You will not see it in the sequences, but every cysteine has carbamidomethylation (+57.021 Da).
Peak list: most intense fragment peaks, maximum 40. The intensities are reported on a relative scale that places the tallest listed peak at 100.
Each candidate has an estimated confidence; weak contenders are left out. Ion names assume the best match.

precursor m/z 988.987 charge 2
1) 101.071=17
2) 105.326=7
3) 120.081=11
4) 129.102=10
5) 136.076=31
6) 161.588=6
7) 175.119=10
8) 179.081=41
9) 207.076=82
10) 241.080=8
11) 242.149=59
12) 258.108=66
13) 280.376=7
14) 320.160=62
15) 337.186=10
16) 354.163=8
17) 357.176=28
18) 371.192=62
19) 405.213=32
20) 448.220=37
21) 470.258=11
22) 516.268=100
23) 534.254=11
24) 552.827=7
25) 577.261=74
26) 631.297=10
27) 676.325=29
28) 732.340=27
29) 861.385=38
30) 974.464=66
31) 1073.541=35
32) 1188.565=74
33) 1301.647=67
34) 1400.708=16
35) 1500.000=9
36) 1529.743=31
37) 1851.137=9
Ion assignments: 101.07: Imm-Q, 120.08: Imm-F, 136.08: Imm-Y, 175.12: y1, 179.08: a1, 207.08: b1, 242.15: internal-LQ, 258.11: internal-QE, 320.16: b2, 357.18: internal-QEV, 371.19: internal-LQE, 448.22: b3, 470.26: internal-LQEV, 516.27: y4, 577.26: b4, 631.30: y5, 676.33: b5, 732.34: y6, 861.39: y7, 974.46: y8, 1073.54: y9, 1188.57: y10, 1301.65: y11, 1400.71: y12, 1529.74: y13
Peptide candidates: {"[+43.0058]-YLQEVIDVLETDGHFR": "highly likely"}
Modifications: carbamylation on the N-terminus; Molecular formula: C88H133N23O29; Monoisotopic mass: 1975.9640 Da; Matched intensity: 90%; Protein match: Nucleobindin-1 (NUCB1, Q02818); Position in protein: 54-69; Precursor neutral mass: 1975.959 Da

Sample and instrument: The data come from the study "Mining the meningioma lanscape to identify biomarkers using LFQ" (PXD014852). Origin (species): Homo sapiens. Label-free global proteomics of surgically resected meningioma tissue and non-tumor controls (dura and arachnoid mater) from individual patients, analysed by WHO grade and radiological parameters to find prognostic markers. This deposit contains a single run from a meningioma tissue sample. Sample details: material: brain tumor tissue; clinical group: meningioma. For digestion, trypsin was used. Spectra from Q Exactive, fragmentation method HCD.